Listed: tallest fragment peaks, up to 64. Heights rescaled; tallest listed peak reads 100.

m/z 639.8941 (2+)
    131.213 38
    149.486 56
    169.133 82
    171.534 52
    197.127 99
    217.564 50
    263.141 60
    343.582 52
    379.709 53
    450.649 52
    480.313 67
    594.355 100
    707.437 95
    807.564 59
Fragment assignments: 263.141 y2; 480.313 b2; 594.355 b3; 707.437 b4
Proposed sequence: [TMT6plex]-IHNLIPVML (very high)
Modified residues: a TMT 6/10/11-plex tag on the N-terminus; Molecular formula: C57[13C]4H104N13[15N]O13S; Intensity explained: 35%; Backbone bonds with an ion: 4 of 8; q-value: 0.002; Protein match: Atypical kinase COQ8A, mitochondrial (COQ8A, Q8NI60); Residues: 587-595; Protein's organism: Homo sapiens; Neutral mass: 1277.774 Da; Specificity: one end was not made by the enzyme; Order taken from the database: I1-H2, I5-V7, M8-L9

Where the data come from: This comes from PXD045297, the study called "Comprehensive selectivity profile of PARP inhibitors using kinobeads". Sample origin: Homo sapiens. Sample details: material: lysate mix of HEK293, K-562, HepG2 cells and placenta; method: kinobeads pull-down, TMT labelled. Proteins were digested with trypsin.